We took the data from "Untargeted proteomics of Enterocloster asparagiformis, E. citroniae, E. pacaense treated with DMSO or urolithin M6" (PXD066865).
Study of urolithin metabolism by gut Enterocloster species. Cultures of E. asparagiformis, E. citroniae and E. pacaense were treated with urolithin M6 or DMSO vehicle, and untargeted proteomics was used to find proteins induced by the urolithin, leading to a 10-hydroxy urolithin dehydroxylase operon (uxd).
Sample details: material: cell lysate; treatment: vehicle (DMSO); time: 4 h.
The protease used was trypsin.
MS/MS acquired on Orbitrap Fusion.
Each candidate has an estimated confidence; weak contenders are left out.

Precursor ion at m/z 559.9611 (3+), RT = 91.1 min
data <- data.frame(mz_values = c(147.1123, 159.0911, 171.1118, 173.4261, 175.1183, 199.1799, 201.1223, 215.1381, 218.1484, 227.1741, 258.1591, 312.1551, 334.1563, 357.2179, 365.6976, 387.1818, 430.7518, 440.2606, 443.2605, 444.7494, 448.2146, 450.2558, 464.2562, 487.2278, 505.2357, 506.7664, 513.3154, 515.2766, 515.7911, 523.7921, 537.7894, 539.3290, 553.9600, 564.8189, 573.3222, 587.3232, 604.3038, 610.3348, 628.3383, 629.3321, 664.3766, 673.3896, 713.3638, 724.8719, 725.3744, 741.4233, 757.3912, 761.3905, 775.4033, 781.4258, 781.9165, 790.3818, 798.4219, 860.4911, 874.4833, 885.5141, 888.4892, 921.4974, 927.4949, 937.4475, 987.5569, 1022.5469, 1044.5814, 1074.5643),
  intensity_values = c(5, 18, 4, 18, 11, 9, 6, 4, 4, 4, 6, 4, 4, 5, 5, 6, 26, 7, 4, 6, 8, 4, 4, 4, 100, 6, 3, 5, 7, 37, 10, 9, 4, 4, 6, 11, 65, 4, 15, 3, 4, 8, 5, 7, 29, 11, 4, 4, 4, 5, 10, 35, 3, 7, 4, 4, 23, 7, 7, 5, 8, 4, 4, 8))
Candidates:
#1 RIKDDLFWVGGTDR, probability 99%
Modified residues: none; Mass error: -1.2 ppm; Intensity explained: 54%; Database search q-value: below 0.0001; Residues whose order the peaks leave open: I2-D4, G11-D13
Fragment matches: 505.2357 [y5], 604.3038 [y6], 790.3818 [y7], 888.4892 [b7], 159.0911 [W immonium], 628.3383 [b5], 741.4233 [b6], 587.3232 [b9^2], 175.1183 [y1], 537.7894 [b8^2], 448.2146 [y4], 1074.5643 [b8], 860.4911 [a7], 444.7494 [b7^2], 387.1818 [y7-NH3^2], 937.4475 [y8], 334.1563 [internal FW], 487.2278 [y5-H2O], 761.3905 [y13^2], 553.9600 [prec-H2O^3], 610.3348 [b5-H2O], 513.3154 [b4]